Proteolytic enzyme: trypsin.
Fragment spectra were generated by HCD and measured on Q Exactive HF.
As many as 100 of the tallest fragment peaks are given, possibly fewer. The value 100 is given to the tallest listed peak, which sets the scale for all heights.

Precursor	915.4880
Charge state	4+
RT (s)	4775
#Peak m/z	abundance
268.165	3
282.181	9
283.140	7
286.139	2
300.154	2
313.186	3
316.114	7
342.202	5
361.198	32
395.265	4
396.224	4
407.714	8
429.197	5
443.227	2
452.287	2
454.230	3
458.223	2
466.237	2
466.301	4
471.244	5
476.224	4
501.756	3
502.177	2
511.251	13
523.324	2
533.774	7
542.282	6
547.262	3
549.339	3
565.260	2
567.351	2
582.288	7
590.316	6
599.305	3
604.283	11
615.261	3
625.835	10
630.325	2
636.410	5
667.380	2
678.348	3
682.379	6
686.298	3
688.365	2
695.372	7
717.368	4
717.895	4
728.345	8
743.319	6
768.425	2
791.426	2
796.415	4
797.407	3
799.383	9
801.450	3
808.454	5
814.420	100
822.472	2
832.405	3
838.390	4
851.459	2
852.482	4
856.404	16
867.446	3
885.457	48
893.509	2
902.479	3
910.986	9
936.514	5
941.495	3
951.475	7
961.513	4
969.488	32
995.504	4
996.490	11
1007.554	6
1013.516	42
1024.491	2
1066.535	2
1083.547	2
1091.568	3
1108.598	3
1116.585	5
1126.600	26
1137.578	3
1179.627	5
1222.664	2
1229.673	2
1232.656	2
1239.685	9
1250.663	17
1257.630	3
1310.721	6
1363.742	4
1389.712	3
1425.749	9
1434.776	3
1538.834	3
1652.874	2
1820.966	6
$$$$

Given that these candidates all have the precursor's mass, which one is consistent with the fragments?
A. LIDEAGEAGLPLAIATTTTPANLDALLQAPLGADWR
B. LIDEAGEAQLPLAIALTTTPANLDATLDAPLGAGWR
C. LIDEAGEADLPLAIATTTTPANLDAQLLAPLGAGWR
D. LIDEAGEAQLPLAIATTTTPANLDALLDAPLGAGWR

The answer is A, LIDEAGEAGLPLAIATTTTPANLDALLQAPLGADWR.

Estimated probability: 99%
Peaks accounted for: 268.165 GLP internal | 282.181 PLA internal | 283.140 PAN internal | 300.154 TTP internal | 313.186 LQA internal | 316.114 DEA internal | 342.202 b(3) | 361.198 y(2) | 395.265 LPLA internal | 396.224 PANL internal | 407.714 y(7)++ | 429.197 IDEA internal | 454.230 PLGAD internal | 466.301 PLAIA internal | 471.244 b(4) | 476.224 y(3) | 511.251 PANLD internal | 542.282 b(5) | 547.262 y(4) | 567.351 PLAIAT internal | 582.288 PANLDA internal | 599.305 b(6) | 604.283 y(5) | 717.368 y(6) | 728.345 b(7) | 796.415 y(7)-H2O | 799.383 b(8) | 814.420 y(7) | 838.390 b(9)-H2O | 856.404 b(9) | 867.446 y(8)-H2O | 885.457 y(8) | 902.479 y(17)-NH3++ | 910.986 y(17)++ | 941.495 a(10) | 951.475 b(10)-H2O | 961.513 y(18)++ | 969.488 b(10) | 995.504 y(9)-H2O | 996.490 y(9)-NH3 | 1013.516 y(9) | 1066.535 b(11) | 1108.598 y(10)-H2O | 1126.600 y(10) | 1179.627 b(12) | 1222.664 y(11)-NH3 | 1232.656 b(13)-H2O | 1239.685 y(11) | 1250.663 b(13) | 1310.721 y(12) | 1363.742 b(14) | 1425.749 y(13) | 1434.776 b(15) | 1538.834 y(14) | 1652.874 y(15) | 1820.966 y(17)